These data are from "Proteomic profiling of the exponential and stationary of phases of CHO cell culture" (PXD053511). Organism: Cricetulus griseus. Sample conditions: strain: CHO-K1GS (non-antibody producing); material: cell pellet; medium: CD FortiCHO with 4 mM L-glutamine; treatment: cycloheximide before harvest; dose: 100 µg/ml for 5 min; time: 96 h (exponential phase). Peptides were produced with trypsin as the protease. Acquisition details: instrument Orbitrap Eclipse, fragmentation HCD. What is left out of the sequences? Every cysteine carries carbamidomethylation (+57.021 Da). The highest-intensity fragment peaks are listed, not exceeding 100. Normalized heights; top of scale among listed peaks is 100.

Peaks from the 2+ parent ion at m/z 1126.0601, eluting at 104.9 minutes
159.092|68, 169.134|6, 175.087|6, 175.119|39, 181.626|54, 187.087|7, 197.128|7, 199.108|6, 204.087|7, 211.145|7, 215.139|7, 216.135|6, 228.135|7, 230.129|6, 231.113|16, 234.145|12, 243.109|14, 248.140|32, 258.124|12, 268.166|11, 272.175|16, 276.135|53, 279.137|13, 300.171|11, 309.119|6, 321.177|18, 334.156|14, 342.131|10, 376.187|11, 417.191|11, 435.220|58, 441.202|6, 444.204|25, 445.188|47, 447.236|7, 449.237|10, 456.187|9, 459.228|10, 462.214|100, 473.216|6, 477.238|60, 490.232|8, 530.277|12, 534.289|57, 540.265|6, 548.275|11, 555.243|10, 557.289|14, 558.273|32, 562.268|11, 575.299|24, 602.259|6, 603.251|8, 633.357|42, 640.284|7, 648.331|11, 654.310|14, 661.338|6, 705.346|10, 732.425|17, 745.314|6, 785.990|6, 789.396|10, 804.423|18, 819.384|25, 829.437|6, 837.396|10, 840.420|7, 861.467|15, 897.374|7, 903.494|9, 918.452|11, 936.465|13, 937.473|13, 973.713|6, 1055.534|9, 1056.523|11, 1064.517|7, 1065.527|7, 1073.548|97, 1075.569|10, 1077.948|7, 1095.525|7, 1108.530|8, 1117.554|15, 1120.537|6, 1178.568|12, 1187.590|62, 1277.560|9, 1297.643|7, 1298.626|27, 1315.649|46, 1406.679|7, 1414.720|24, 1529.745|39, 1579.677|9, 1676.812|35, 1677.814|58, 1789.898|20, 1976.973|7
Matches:
#1 QFWIFDVQNPDEVVVNSSK - 99%
Modifications: none; Molecular formula: C103H151N25O32; Calculated monoisotopic mass: 2250.0957 Da; Mass error: +4.4 ppm; Matched intensity: 70%; Bonds covered: 15 of 18
Interpreted peaks: y2 (234.145), y3 (321.177), y4 (435.220), y5 (534.289), y6 (633.357), y7 (732.425), y8 (861.467), y10 (1073.548), y11 (1187.590), y12 (1315.649), y13 (1414.720), y14 (1529.745), y15 (1676.812), y16 (1789.898), b2 (276.135), b3 (462.214), b4 (575.299), b6 (837.396), b7 (936.465), b8 (1064.517), b9 (1178.568), y2-H2O (216.135), y10-H2O (1055.534), y10-NH3 (1056.523), y12-H2O (1297.643), y12-NH3 (1298.626), b2-H2O (258.124), b3-H2O (444.204), b3-NH3 (445.188), b4-H2O (557.289), b4-NH3 (558.273), b5-NH3 (705.346), b6-H2O (819.384), b7-H2O (918.452), a2 (248.140), internal VQ (228.135), internal QN (243.109), internal WI-CO (272.175), internal WI (300.171), internal FW (334.156), internal PDE (342.131), internal IFD (376.187), internal PDEV (441.202), internal FDVQ (490.232), internal PDEVV (540.265), internal WIFD (562.268), imm. W (159.092), b7 13C (937.473), b8 13C (1065.527), y15 13C (1677.814)